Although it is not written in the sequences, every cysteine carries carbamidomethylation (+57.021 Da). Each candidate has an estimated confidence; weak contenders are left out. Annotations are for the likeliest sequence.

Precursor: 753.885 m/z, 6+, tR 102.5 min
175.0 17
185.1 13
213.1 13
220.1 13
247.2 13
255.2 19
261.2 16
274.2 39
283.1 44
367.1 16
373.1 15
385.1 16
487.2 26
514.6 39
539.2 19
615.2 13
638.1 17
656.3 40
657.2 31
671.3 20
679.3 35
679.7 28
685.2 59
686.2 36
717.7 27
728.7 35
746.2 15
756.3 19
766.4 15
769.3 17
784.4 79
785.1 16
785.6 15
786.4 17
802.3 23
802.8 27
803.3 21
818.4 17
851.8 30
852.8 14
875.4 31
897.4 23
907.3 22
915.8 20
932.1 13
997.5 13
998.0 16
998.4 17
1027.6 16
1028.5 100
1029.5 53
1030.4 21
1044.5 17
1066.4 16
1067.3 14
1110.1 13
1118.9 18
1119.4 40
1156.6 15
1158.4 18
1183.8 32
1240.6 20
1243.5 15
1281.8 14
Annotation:
| m/z | ion |
|---|---|
| 175.0 | y1 +R |
| 818.4 | y6 |
| 1028.5 | y8 +PI |
| 1156.6 | y9 +K |
| 1243.5 | y10 +S |
| 679.3 | y11^2 +N |
| 997.5 | y16^2 |
| 1183.8 | y19^2 +ENE |
| 1240.6 | y20^2 +L |
| 1119.4 | y27^3 |
| 685.2 | b6 |
| 784.4 | b7 +V |
| 1066.4 | b10 +PGQ |
| 656.3 | b12^2 +PF |
| 766.4 | b7-H2O |
| 1029.5 | y8 iso1 |
Matches:
#1 LHTDAFVPGQPFELQFLVLENEYQVFVNSKPICQFAHR (0.99)
Modified residues: only the fixed ones | Formula: C210H309N53O57S | Backbone bonds with an ion: 14 of 37 | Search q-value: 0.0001

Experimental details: The protein sample was treated with trypsin for digestion. Frag. method: HCD. Low-resolution MS/MS; allow 0.5 m/z on fragment masses.